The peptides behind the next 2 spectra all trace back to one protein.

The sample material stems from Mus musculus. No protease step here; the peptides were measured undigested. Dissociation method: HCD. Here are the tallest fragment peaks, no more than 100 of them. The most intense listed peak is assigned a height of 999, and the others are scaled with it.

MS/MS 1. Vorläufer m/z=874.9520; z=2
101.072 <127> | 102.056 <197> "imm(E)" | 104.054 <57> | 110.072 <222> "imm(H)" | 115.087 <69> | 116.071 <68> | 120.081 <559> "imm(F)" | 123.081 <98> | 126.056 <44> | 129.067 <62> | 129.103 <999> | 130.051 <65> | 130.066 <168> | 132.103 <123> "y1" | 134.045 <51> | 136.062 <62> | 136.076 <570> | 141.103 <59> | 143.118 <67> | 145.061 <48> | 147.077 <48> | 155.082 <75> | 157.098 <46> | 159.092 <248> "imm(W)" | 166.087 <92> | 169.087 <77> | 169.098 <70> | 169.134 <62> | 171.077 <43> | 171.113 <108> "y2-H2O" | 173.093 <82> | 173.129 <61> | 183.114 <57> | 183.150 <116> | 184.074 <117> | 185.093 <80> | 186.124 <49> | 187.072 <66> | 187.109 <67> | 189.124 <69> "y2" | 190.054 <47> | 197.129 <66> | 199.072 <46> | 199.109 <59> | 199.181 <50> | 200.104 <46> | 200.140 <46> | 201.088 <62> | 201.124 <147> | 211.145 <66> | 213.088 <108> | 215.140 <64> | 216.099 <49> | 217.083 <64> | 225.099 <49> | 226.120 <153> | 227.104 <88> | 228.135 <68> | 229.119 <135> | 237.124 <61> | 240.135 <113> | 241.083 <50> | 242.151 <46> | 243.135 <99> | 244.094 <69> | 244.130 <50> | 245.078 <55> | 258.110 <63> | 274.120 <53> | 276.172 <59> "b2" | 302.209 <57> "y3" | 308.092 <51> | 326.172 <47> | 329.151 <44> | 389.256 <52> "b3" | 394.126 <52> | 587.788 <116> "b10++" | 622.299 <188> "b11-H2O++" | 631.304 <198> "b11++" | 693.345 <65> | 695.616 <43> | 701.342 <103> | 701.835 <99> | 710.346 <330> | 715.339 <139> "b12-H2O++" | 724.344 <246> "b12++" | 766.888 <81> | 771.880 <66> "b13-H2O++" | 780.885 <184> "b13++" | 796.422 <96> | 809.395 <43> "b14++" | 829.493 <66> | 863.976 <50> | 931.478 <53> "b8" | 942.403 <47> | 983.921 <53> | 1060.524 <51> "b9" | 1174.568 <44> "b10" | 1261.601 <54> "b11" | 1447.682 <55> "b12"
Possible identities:
1. KFINSFGHENSWIGL, probability 0.99

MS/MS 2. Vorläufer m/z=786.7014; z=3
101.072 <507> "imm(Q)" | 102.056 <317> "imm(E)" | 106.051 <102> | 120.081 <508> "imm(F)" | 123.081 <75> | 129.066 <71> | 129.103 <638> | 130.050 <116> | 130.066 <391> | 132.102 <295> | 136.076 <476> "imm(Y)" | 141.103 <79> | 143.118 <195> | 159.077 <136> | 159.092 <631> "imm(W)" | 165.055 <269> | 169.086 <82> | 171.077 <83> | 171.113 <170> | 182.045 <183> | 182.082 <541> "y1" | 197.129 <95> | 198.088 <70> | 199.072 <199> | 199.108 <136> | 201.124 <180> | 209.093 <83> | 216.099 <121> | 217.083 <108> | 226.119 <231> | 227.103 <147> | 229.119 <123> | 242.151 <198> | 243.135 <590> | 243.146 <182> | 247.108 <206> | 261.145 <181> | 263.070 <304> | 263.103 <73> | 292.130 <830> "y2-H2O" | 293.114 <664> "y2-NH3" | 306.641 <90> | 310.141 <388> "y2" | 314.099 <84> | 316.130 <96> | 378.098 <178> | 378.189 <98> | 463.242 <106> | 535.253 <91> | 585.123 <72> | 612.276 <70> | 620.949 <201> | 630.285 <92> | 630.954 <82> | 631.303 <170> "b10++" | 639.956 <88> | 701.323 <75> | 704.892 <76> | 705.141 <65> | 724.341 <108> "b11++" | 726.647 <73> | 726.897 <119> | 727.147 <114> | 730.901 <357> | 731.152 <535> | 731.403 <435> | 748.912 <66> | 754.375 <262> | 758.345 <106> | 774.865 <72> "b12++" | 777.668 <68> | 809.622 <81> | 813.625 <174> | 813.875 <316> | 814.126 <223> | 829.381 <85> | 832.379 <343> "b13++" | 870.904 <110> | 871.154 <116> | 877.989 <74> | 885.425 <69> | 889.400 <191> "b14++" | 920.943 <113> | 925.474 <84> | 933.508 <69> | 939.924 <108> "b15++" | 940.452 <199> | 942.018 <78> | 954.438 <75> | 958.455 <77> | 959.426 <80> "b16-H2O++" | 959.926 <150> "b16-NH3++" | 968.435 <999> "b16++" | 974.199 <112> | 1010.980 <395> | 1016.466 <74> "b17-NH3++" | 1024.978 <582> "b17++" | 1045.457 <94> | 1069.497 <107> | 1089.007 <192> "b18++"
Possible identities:
1. NDRTVERDFQWTDNTGLQY, probability 0.99

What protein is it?
Neurocan core protein (Ncan, P55066).

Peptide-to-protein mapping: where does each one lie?
KFINSFGHENSWIGL (1085-1099), NDRTVERDFQWTDNTGLQY (1100-1118).

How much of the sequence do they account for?
3% of the sequence (34 out of 1268 residues).